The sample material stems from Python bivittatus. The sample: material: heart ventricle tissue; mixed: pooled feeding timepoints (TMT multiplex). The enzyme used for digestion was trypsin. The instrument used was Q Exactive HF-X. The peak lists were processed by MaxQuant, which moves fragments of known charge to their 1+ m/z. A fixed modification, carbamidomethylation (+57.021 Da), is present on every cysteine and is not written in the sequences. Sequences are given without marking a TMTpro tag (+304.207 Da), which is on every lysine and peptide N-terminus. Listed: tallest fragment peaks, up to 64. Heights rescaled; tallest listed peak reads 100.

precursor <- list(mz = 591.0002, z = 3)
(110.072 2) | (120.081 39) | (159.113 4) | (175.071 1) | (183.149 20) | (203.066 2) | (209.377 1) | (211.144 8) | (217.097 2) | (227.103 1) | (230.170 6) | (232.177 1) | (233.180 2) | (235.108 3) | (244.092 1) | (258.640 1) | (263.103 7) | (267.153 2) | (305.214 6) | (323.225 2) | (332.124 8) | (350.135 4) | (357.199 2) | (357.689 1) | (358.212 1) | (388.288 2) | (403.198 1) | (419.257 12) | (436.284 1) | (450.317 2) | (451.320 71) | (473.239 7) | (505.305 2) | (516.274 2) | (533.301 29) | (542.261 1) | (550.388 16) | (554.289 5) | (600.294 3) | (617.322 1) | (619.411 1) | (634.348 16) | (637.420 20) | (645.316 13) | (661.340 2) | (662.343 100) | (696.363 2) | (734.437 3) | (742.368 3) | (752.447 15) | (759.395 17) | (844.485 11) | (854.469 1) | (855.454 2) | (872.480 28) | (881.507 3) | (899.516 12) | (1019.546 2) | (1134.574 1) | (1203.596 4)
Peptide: NNEPIFDSVK (very strong)
PTMs: only the fixed ones; Chemical formula: C67[13C]14H129N15[15N]4O24; Mass error: -1.2 ppm; Backbone bonds with an ion: 9 of 9; Protein: Titin (TTN, A0A9F5I8Y1); Position in protein: 11967-11976; Protein's organism: Python bivittatus; Order not shown by the fragments: none
Explained peaks: 120.081 imm. F, 175.071 int DS-28, 183.149 int PI-28, 203.066 int DS, 211.144 int PI, 227.103 int EP, 235.108 int FD-28, 244.092 int NE, 263.103 int FD, 305.214 whole tag, 332.124 int FDS-18, 350.135 int FDS, 358.212 int PIF, 419.257 b1, 451.320 y1, 473.239 int PIFD, 505.305 a2, 516.274 b2-17, 533.301 b2, 550.388 y2, 619.411 y3-18, 634.348 a3, 637.420 y3, 645.316 b3-17, 662.343 b3, 734.437 y4-18, 742.368 b4-17, 752.447 y4, 759.395 b4, 844.485 a5, 854.469 b5-18, 855.454 b5-17, 872.480 b5, 881.507 y5-18, 899.516 y5, 1019.546 b6, 1134.574 b7, 1203.596 b8-18